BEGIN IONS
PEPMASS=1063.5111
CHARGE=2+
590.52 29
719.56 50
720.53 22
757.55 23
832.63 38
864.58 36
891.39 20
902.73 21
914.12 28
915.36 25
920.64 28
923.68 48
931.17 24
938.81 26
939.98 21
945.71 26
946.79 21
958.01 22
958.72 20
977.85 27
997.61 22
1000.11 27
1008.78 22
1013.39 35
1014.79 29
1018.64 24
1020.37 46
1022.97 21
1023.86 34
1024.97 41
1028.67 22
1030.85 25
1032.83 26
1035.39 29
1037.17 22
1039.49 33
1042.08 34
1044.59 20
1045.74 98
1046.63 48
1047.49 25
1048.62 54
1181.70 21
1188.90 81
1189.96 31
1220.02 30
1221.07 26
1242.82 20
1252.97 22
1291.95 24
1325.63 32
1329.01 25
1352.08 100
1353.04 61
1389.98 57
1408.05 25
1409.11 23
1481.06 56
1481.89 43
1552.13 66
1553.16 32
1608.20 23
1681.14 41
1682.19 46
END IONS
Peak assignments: 590.52 = y6; 719.56 = y7; 832.63 = y8; 945.71 = y9; 1188.90 = y11; 1352.08 = y12; 1481.06 = y13; 1552.13 = y14; 1681.14 = y15; 1035.39 = y19^2; 938.81 = b9; 1181.70 = b11; 1408.05 = b13; 1608.20 = b15; 757.55 = b8-H2O; 920.64 = b9-H2O; 1389.98 = b13-H2O; 720.53 = y7 M+1; 1189.96 = y11 M+1; 1353.04 = y12 M+1; 1409.11 = b13 M+1; 1481.89 = y13 M+1; 1553.16 = y14 M+1; 1682.19 = y15 M+1
Peptide call: GTTSVEAEYQDLLEASDVAK
Confidence: 0.99
Mods: none
Chemical formula: C90H144N22O37
Calculated monoisotopic mass: 2125.0063 Da
Precursor mass error: +0.6 ppm
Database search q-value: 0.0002
Source protein: Uncharacterized protein MST7-1 (MST7-1, D8SDW3)
Species: Selaginella moellendorffii
Measured neutral mass: 2125.008 Da
Order not fixed by the main ion series: T2-V5, Q10-D11, S16-K20

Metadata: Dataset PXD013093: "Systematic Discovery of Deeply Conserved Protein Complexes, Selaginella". Species: Selaginella moellendorffii. Recorded for this sample: run type: fraction series; material: green tissue; extract: native protein extract, size exclusion chromatography; fraction: SEC fraction 04. Enzymatic digestion was performed using trypsin. The experiment used Orbitrap Fusion Lumos as its mass spectrometer. Low-resolution MS/MS; allow 0.5 m/z on fragment masses.